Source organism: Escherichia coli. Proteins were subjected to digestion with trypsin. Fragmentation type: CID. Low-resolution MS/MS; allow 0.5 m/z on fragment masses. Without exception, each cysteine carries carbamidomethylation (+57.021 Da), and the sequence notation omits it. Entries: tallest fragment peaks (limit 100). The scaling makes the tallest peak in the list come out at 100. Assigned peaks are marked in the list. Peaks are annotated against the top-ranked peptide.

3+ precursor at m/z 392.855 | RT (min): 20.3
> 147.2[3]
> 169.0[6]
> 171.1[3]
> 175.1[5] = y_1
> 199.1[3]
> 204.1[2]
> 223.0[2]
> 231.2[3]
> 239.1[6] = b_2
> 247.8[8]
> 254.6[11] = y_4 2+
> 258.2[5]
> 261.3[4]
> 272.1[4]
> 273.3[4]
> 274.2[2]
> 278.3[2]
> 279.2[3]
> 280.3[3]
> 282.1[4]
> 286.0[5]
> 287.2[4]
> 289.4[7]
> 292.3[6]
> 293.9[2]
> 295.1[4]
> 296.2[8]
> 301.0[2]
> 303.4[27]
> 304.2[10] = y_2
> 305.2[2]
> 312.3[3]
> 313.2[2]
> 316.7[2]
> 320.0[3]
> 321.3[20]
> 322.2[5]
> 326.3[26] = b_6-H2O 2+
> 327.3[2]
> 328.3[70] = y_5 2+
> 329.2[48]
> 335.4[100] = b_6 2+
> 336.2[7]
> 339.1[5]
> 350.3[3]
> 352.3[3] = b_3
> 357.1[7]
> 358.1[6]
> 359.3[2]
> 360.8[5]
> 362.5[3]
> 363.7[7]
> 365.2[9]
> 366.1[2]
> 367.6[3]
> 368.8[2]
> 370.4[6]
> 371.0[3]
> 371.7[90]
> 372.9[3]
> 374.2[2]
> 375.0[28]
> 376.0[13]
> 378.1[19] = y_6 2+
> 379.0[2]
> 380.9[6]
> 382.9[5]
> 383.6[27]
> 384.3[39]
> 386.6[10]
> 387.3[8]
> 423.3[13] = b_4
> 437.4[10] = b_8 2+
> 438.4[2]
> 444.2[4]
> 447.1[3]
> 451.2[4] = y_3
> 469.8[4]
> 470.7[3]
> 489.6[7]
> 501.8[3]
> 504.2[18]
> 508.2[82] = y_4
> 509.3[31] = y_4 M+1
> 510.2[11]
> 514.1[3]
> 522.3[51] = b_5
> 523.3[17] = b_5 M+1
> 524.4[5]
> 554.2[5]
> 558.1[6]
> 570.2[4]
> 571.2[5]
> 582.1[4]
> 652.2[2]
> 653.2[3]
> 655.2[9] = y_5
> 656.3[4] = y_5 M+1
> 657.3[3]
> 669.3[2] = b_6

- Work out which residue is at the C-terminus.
  Arginine (R)

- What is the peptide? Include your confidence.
  THIAVM(+15.99)GM(+15.99)ER (prob. 0.99)

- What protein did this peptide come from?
  Uncharacterized electron transport protein YkgF (ykgF, P77536), residues 234 to 243.

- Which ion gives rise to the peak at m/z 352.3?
  m/z 352.3 is assigned as b_3, that is, the first 3 residues (THI), charge 1+.

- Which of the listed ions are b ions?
  b2, b3, b4, b5, b6 and b8.

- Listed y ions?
  y1, y2, y3, y4, y5 and y6.